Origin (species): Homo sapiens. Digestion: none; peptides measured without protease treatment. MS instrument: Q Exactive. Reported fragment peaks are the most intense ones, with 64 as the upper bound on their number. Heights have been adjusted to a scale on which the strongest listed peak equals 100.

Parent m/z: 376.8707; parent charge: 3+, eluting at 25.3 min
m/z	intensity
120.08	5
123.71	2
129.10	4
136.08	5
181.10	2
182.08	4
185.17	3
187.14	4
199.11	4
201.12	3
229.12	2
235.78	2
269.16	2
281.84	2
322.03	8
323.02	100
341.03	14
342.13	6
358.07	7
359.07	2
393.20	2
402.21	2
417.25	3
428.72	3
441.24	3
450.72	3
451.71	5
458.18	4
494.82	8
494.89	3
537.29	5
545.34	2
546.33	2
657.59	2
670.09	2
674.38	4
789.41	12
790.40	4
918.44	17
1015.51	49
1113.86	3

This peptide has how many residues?
It contains 9 residues.

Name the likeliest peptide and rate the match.
LPEDEKREL
Confidence: firm
Other possibilities: none close

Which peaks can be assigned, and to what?
1015.51: y8; 918.44: y7; 789.41: y6; 342.13: PED internal; 674.38: y5; 417.25: y3; 450.72: y7-H2O++; 545.34: y4

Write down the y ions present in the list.
y3, y4, y5, y6, y7 and y8.